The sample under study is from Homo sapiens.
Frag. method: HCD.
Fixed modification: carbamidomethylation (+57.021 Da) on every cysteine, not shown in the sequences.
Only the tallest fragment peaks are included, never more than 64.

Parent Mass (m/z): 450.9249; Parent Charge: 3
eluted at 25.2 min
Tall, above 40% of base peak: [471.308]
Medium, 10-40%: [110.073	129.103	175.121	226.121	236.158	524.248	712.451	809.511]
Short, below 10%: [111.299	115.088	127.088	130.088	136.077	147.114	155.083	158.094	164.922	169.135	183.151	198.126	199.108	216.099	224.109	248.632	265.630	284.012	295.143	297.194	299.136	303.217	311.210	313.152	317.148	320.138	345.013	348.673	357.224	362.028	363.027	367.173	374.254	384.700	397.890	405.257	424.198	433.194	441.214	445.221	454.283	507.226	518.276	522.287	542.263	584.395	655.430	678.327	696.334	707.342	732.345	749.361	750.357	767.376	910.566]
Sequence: PQSQTPGALPAKR
Conf.: 99%
Elemental formula: C58H99N19O18
Theoretical neutral mass: 1349.7415 Da
Error: +8.4 ppm
Cleavages seen: 11 of 12
Protein: Coagulation factor XII (F12, P00748)
Taxon: Homo sapiens
Order not fixed by the main ion series: P1-Q2
Peaks accounted for: PG-CO internal (127.088) | PG internal (155.083) | y1-NH3 (158.094) | y1 (175.121) | a2 (198.126) | TP internal (199.108) | QS internal (216.099) | b2 (226.121) | y4++ (236.158) | b3-H2O (295.143) | PAK internal (297.194) | SQT-H2O internal (299.136) | y2 (303.217) | b3 (313.152) | SQT internal (317.148) | y3-NH3 (357.224) | y3 (374.254) | y8++ (405.257) | b4 (441.214) | y4-NH3 (454.283) | y4 (471.308) | b5-H2O (524.248) | b5 (542.263) | y5 (584.395) | y6 (655.430) | b7-H2O (678.327) | b7 (696.334) | y7 (712.451) | b8-H2O (749.361) | b8-NH3 (750.357) | b8 (767.376) | y8 (809.511) | y9 (910.566)